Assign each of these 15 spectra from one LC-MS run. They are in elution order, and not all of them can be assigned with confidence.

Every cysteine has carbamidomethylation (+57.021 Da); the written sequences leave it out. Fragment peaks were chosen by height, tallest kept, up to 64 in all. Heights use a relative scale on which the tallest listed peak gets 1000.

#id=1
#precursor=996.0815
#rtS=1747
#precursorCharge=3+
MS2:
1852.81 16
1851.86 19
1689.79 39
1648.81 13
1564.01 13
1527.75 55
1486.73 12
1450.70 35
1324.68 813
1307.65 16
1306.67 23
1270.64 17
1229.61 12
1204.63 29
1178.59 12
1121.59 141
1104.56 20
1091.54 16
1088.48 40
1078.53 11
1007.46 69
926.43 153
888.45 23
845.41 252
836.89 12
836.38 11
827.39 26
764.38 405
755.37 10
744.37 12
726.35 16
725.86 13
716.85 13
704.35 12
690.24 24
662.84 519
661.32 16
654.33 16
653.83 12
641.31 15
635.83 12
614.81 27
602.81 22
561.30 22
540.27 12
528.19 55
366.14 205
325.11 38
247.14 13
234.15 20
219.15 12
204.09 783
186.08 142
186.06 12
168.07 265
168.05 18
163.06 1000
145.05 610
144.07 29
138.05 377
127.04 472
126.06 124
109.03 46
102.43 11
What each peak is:
mz,ion
138.05,HexNAc fragment
144.07,HexNAc fragment
168.07,HexNAc-2H2O
186.08,HexNAc-H2O
204.09,HexNAc
219.15,a2
234.15,y2
247.14,b2
366.14,HexHexNAc
528.19,Hex2HexNAc
561.30,Y0++
661.32,b6
662.84,Y1++
764.38,Y2++
845.41,Y3++
888.45,b8
926.43,Y4++
1007.46,Y5++
1121.59,Y0
1324.68,Y1
1527.75,Y2
1689.79,Y3
1851.86,Y4
ID: VFNGKDN(HexNAc2Hex9)ISK
Certainty: 90%
Close rivals: none in contention
Mods: an N-glycan of composition HexNAc2Hex9 on N7; Bonds covered: 3 of 9; Precursor neutral mass: 2985.223 Da

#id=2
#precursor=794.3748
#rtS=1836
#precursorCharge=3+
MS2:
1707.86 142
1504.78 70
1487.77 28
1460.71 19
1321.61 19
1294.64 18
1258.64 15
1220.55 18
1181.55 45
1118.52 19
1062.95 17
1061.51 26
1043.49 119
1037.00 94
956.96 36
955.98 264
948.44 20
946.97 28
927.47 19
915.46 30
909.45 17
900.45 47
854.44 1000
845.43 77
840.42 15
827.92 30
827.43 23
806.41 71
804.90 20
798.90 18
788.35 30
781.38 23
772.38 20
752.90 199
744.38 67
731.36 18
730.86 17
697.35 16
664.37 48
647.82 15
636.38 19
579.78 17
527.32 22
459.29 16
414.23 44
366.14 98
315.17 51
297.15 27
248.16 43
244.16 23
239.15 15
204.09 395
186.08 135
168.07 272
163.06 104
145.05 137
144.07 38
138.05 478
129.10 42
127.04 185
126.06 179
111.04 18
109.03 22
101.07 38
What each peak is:
mz,ion
101.07,imm Q
129.10,y1-H2O
138.05,HexNAc fragment
144.07,HexNAc fragment
168.07,HexNAc-2H2O
186.08,HexNAc-H2O
204.09,HexNAc
248.16,y2
297.15,b3-H2O
315.17,b3
366.14,HexHexNAc
414.23,b4
527.32,b5
579.78,b11++
636.38,a6
664.37,b6
752.90,Y0++
854.44,Y1++
927.47,Y1+Fuc++
955.98,Y2++
1037.00,Y3++
1504.78,Y0
1707.86,Y1
ID: VSQVLHEGGHN(HexNAc2Hex2Fuc1)VTK
Certainty: 90%
Close rivals: none in contention
Mods: an N-glycan of composition HexNAc2Hex2Fuc1 on N11; Bonds covered: 6 of 13; Precursor neutral mass: 2380.103 Da

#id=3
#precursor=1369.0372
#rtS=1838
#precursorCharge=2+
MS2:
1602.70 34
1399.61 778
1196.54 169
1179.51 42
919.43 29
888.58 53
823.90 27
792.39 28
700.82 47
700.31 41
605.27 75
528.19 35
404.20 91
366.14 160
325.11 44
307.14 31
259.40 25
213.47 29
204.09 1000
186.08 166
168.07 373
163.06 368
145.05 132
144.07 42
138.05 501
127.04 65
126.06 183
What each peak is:
mz,ion
138.05,HexNAc fragment
144.07,HexNAc fragment
168.07,HexNAc-2H2O
186.08,HexNAc-H2O
204.09,HexNAc
307.14,y2
366.14,HexHexNAc
404.20,y3
528.19,Hex2HexNAc
605.27,y5
700.31,Y1++
919.43,y8
1196.54,Y0
1399.61,Y1
1602.70,Y2
ID: YN(HexNAc2Hex7)QSVSNPCK
Certainty: 90%
Close rivals: none in contention
Mods: an N-glycan of composition HexNAc2Hex7 on N2; Bonds covered: 4 of 9; Precursor neutral mass: 2736.060 Da

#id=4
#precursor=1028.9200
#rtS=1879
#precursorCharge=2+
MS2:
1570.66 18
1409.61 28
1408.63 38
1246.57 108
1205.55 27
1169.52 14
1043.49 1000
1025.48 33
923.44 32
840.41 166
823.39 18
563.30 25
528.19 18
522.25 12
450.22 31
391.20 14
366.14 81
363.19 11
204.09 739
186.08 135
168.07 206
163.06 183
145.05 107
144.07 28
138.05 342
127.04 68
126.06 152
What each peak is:
mz,ion
138.05,HexNAc fragment
144.07,HexNAc fragment
168.07,HexNAc-2H2O
186.08,HexNAc-H2O
204.09,HexNAc
363.19,y3
366.14,HexHexNAc
391.20,b3
450.22,y4
522.25,Y1++
528.19,Hex2HexNAc
563.30,y5
840.41,Y0
1043.49,Y1
1246.57,Y2
1408.63,Y3
1570.66,Y4
ID: YN(HexNAc2Hex5)ISSEK
Certainty: 90%
Close rivals: none in contention
Mods: an N-glycan of composition HexNAc2Hex5 on N2; Bonds covered: 3 of 6; Precursor neutral mass: 2055.825 Da

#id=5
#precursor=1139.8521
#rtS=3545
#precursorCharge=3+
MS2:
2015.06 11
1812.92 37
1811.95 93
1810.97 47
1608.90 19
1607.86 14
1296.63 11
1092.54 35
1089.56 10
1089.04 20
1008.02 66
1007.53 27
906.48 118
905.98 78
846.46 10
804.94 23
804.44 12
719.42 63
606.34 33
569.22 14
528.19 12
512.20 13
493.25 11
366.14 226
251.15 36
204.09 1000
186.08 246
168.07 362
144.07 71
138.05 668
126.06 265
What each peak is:
mz,ion
138.05,HexNAc fragment
144.07,HexNAc fragment
168.07,HexNAc-2H2O
186.08,HexNAc-H2O
204.09,HexNAc
251.15,b2
366.14,HexHexNAc
493.25,b4
512.20,HexHexNAcFuc
528.19,Hex2HexNAc
606.34,b5
719.42,b6
804.44,Y0++
905.98,Y1++
906.48,Y1++ M+1
1007.53,Y2++
1607.86,Y0
1810.97,Y1
ID: LHNQLLPN(HexNAc5Hex4Fuc1)TTTVEK
Certainty: 90%
Close rivals: none in contention
Mods: an N-glycan of composition HexNAc5Hex4Fuc1 on N8; Bonds covered: 4 of 13; Precursor neutral mass: 3416.534 Da

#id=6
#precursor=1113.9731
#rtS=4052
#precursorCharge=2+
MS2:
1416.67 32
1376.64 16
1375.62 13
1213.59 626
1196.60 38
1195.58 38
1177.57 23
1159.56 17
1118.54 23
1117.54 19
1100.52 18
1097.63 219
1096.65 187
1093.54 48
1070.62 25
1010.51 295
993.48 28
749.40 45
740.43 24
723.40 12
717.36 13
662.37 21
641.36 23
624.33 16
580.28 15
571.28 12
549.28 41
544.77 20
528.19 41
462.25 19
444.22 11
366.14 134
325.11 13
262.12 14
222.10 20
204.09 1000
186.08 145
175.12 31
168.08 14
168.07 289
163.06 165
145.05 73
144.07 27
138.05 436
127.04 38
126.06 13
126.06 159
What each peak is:
mz,ion
138.05,HexNAc fragment
144.07,HexNAc fragment
168.07,HexNAc-2H2O
186.08,HexNAc-H2O
204.09,HexNAc
262.12,b2
366.14,HexHexNAc
444.22,b4-H2O
462.25,y4
528.19,Hex2HexNAc
549.28,y5
662.37,y6
717.36,b7-H2O
749.40,y7
1010.51,Y0
1213.59,Y1
1416.67,Y2
ID: N(HexNAc2Hex5)FSLSSVEK
Certainty: 90%
Close rivals: none in contention
Mods: an N-glycan of composition HexNAc2Hex5 on N1; Bonds covered: 4 of 8; Precursor neutral mass: 2225.932 Da

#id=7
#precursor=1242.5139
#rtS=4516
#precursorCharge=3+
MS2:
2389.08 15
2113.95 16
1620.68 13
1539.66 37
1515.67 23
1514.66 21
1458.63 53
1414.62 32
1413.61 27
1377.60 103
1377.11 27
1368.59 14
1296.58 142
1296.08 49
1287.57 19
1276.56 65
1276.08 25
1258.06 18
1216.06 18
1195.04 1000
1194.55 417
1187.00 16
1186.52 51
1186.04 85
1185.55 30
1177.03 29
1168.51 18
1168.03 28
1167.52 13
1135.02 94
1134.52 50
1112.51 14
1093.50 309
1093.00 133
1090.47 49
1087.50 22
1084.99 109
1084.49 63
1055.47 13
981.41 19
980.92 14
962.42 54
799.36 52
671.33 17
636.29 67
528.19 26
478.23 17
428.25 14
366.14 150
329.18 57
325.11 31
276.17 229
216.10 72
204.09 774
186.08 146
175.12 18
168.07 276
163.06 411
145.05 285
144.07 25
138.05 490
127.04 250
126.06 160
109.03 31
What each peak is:
mz,ion
138.05,HexNAc fragment
144.07,HexNAc fragment
168.07,HexNAc-2H2O
175.12,y1
186.08,HexNAc-H2O
204.09,HexNAc
216.10,b2
276.17,y2
329.18,b3
366.14,HexHexNAc
428.25,b4
478.23,y4
528.19,Hex2HexNAc
636.29,y6
671.33,b6
799.36,y7
962.42,y8
1090.47,y9
1093.00,Y0++
1093.50,Y0++ M+1
1276.56,y10
1296.08,Y2++
1296.58,Y2++ M+1
1377.11,Y3++
1413.61,y11
1414.62,y11 M+1
1514.66,y12
1515.67,y12 M+1
ID: SQLVN(HexNAc2Hex7)ETHWQYYGTSDTR
Certainty: 90%
Close rivals: none in contention
Mods: an N-glycan of composition HexNAc2Hex7 on N5; Bonds covered: 13 of 17; Precursor neutral mass: 3724.520 Da

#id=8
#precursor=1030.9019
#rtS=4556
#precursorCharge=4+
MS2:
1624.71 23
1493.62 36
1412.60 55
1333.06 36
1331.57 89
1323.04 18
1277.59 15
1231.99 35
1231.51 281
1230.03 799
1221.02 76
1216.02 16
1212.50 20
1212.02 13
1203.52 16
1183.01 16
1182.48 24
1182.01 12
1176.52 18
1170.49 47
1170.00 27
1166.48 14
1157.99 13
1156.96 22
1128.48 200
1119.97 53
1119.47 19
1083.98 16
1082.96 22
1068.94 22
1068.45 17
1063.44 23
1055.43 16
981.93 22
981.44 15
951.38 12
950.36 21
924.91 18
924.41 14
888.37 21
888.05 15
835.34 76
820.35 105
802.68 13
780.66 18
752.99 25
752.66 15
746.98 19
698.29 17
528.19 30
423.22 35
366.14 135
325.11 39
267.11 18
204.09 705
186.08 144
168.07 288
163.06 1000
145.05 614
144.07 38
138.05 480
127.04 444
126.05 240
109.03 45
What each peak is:
mz,ion
138.05,HexNAc fragment
144.07,HexNAc fragment
168.07,HexNAc-2H2O
186.08,HexNAc-H2O
204.09,HexNAc
267.11,a2
366.14,HexHexNAc
423.22,y3
528.19,Hex2HexNAc
698.29,y5
752.66,Y0+++
752.99,Y0+++ M+1
820.35,Y1+++
835.34,y6
888.05,Y2+++
924.41,y15++
924.91,y15++ M+1
950.36,y7
981.44,y16++
1055.43,b17++
1063.44,y8
1128.48,Y0++
1176.52,y9
1230.03,Y1++
1277.59,y10
1331.57,Y2++
1412.60,Y3++
1493.62,Y4++
ID: MYN(HexNAc2Hex9)CTATHTLLDHCDFEK
Certainty: 90%
Close rivals: none in contention
Mods: an N-glycan of composition HexNAc2Hex9 on N3; Bonds covered: 10 of 17; Precursor neutral mass: 4119.578 Da

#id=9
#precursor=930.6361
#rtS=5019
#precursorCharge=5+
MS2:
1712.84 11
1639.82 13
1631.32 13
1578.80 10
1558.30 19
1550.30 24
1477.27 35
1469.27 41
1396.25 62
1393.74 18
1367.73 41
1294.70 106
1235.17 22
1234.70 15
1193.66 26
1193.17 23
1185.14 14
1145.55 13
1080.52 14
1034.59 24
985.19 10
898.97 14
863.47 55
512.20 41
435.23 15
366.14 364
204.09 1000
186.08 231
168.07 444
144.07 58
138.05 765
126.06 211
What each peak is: nothing assigned
ID: unidentified
Precursor neutral mass: 4648.144 Da

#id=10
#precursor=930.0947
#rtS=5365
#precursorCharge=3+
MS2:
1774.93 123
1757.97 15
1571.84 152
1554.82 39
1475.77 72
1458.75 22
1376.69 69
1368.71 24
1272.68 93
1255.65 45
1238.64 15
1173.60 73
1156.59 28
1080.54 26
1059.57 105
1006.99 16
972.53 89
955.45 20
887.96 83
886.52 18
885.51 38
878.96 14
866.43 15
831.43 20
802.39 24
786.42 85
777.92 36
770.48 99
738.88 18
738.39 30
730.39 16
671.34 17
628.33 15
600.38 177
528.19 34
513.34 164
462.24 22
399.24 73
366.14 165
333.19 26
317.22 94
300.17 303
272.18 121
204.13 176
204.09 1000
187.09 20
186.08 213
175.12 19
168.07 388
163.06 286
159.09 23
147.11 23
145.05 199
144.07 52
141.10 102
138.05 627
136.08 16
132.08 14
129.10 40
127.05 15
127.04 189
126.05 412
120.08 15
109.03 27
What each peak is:
mz,ion
129.10,y1-H2O
138.05,HexNAc fragment
144.07,HexNAc fragment
147.11,y1
159.09,imm W
168.07,HexNAc-2H2O
186.08,HexNAc-H2O
204.09,HexNAc
204.13,y2
272.18,a2
300.17,b2
317.22,y3
366.14,HexHexNAc
399.24,b3
513.34,y5
528.19,Hex2HexNAc
600.38,y6
628.33,y13-NH3++
770.48,y8
786.42,Y0++
802.39,b7
885.51,y9
887.96,Y1++
955.45,b9-NH3
972.53,y10
1059.57,y11
1156.59,b11
1173.60,y12
1255.65,b12
1272.68,y13
1368.71,b13
1458.75,y14
1571.84,Y0
1774.93,Y1
ID: IWVN(HexNAc2Hex5)SSDGISPVIGK
Certainty: 90%
Close rivals: none in contention
Mods: an N-glycan of composition HexNAc2Hex5 on N4; Bonds covered: 13 of 14; Precursor neutral mass: 2787.262 Da

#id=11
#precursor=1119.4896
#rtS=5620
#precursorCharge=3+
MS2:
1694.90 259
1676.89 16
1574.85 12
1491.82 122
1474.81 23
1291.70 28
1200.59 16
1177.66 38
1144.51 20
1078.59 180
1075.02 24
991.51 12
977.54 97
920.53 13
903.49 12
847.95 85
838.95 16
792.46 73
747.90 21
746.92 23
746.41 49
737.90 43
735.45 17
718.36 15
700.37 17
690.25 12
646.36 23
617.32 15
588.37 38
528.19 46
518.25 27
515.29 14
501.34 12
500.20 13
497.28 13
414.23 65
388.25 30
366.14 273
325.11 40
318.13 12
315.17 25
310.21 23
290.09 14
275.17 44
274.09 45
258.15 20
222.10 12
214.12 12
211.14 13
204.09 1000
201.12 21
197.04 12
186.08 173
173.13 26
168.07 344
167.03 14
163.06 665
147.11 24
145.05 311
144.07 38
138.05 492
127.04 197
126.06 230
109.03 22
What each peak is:
mz,ion
138.05,HexNAc fragment
144.07,HexNAc fragment
147.11,y1
168.07,HexNAc-2H2O
173.13,a2
186.08,HexNAc-H2O
201.12,b2
204.09,HexNAc
214.12,internal-NV
258.15,y2-NH3
275.17,y2
315.17,b3
366.14,HexHexNAc
388.25,y3
414.23,b4
497.28,b5-H2O
501.34,y4
515.29,b5
528.19,Hex2HexNAc
588.37,y5
646.36,y12++
700.37,b7
735.45,y6
746.41,Y0++
792.46,y7
847.95,Y1++
903.49,y8-NH3
920.53,y8
977.54,y9
1078.59,y10
1177.66,y11
1291.70,y12
1491.82,Y0
1694.90,Y1
ID: SINVTGQGFSLIQK with an N-glycan of about 1865 Da, composition not settled
Certainty: 90%
Close rivals: none in contention
Precursor neutral mass: 3355.447 Da

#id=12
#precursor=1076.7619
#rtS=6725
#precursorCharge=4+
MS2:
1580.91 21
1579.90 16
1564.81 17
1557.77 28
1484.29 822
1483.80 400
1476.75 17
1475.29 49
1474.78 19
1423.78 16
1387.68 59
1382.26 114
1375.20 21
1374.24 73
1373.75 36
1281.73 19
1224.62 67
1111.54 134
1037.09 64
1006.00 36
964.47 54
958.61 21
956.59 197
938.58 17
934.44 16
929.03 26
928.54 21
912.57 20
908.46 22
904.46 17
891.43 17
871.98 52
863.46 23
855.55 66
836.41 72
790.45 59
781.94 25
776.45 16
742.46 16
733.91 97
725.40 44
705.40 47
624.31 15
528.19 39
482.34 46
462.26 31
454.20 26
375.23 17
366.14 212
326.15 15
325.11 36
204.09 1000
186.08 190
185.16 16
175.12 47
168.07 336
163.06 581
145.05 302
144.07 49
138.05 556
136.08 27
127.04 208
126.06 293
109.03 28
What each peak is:
mz,ion
136.08,imm Y
138.05,HexNAc fragment
144.07,HexNAc fragment
168.07,HexNAc-2H2O
175.12,y1
185.16,a2
186.08,HexNAc-H2O
204.09,HexNAc
326.15,internal-PNN
366.14,HexHexNAc
375.23,y3
454.20,internal-PNNQ
462.26,y4
482.34,b4
528.19,Hex2HexNAc
624.31,internal-PNNQGL
705.40,b12++
725.40,b13-NH3++
733.91,b13++
742.46,b6
781.94,b14-NH3++
790.45,b14++
855.55,b7
863.46,b15-NH3++
871.98,b15++
891.43,y8-NH3
904.46,y16++
908.46,y8
928.54,b16++
938.58,b8-H2O
956.59,b8
1281.73,b11
1382.26,Y0++
1483.80,Y1++
1484.29,Y1++ M+1
1579.90,b14
1580.91,b14 M+1
ID: VILRPYLTPNNQGLYIFQGN(HexNAc2Hex7)STVR
Certainty: 90%
Close rivals: none in contention
Mods: an N-glycan of composition HexNAc2Hex7 on N20; Bonds covered: 13 of 23; Precursor neutral mass: 4303.018 Da

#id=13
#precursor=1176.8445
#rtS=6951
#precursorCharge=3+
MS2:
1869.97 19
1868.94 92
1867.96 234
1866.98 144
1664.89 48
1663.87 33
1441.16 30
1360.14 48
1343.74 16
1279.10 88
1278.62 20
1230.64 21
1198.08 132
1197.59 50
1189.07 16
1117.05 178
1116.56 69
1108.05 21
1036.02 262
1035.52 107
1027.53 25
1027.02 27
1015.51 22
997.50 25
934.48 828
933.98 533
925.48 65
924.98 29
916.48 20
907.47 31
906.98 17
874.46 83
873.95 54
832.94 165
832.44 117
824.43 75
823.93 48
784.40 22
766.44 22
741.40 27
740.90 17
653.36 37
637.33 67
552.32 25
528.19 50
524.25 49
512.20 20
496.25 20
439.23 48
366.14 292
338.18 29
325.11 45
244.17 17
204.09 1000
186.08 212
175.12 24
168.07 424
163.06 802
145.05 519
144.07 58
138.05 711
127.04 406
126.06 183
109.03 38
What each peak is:
mz,ion
138.05,HexNAc fragment
144.07,HexNAc fragment
168.07,HexNAc-2H2O
175.12,y1
186.08,HexNAc-H2O
204.09,HexNAc
338.18,y2
366.14,HexHexNAc
439.23,y3
496.25,a5
524.25,b5
528.19,Hex2HexNAc
552.32,y4
637.33,b6
653.36,y5
766.44,y6
784.40,b7
832.44,Y0++
832.94,Y0++ M+1
933.98,Y1++
934.48,Y1++ M+1
1035.52,Y2++
1663.87,Y0
1866.98,Y1
ID: SGIEHLFNLTLTYR, glycosylated (about 1865 Da of glycan, composition uncertain)
Certainty: 90%
Close rivals: none in contention
Precursor neutral mass: 3527.512 Da

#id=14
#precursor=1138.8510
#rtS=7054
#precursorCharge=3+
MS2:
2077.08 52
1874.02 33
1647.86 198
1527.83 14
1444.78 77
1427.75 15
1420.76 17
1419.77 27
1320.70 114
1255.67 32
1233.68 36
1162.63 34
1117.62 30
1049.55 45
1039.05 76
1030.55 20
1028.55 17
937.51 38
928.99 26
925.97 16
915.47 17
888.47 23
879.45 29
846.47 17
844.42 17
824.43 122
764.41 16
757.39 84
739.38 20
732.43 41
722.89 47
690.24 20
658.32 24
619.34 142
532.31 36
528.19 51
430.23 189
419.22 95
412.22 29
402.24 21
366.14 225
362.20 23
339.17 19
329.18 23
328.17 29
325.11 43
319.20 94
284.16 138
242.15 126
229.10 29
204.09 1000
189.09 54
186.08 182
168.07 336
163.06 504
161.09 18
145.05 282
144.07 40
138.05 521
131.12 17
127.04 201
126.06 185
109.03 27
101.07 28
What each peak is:
mz,ion
101.07,imm Q
138.05,HexNAc fragment
144.07,HexNAc fragment
161.09,a2
168.07,HexNAc-2H2O
186.08,HexNAc-H2O
189.09,b2
204.09,HexNAc
229.10,internal-PM
242.15,internal-LQ
284.16,b3-H2O
328.17,internal-PMV
329.18,internal-SLQ
362.20,y4
366.14,HexHexNAc
402.24,a4
412.22,b4-H2O
419.22,y5
430.23,b4
528.19,Hex2HexNAc
532.31,y6
619.34,y7
658.32,b6
722.89,y15++
732.43,y8
739.38,b7-H2O
757.39,b7
844.42,b8
846.47,y9
915.47,b9
937.51,Y0++
1028.55,b10
1039.05,Y1++
1117.62,y12
1255.67,b12
1427.75,y15-NH3
1444.78,y15
1874.02,Y0
2077.08,Y1
ID: TSLQPMVSALN(HexNAc2Hex7)ISLGGTGK
Certainty: 90%
Close rivals: none in contention
Mods: an N-glycan of composition HexNAc2Hex7 on N11; Bonds covered: 12 of 18; Precursor neutral mass: 3413.531 Da

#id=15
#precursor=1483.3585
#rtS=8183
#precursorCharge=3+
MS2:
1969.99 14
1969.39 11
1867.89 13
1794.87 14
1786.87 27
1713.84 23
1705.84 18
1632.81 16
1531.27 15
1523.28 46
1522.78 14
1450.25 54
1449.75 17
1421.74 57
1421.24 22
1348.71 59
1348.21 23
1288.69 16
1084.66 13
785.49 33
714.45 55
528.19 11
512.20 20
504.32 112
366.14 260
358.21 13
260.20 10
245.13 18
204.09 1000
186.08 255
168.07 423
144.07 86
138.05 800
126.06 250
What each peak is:
mz,ion
138.05,HexNAc fragment
144.07,HexNAc fragment
168.07,HexNAc-2H2O
186.08,HexNAc-H2O
204.09,HexNAc
245.13,internal-PF
260.20,y2
358.21,internal-IPF
366.14,HexHexNAc
504.32,y4
512.20,HexHexNAcFuc
528.19,Hex2HexNAc
714.45,y6
785.49,y7
1084.66,y9
1348.21,Y1++
1348.71,Y1++ M+1
1421.24,Y1+Fuc++
1421.74,Y1+Fuc++ M+1
1449.75,Y2++
1450.25,Y2++ M+1
1522.78,Y2+Fuc++
1523.28,Y2+Fuc++ M+1
ID: SNVTRPSEFNYIWIAPIPFLK plus an N-glycan near 1956 Da; its composition is open
Certainty: 90%
Close rivals: none in contention
Precursor neutral mass: 4447.054 Da

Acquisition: This one is from Mus musculus. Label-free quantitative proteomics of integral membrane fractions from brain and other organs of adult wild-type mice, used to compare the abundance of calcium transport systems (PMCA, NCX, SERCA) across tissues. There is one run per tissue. Sample conditions: genotype: wild type; material: kidney; extract: integral membrane fraction (carbonate-extracted); time: adult. The digestion used trypsin.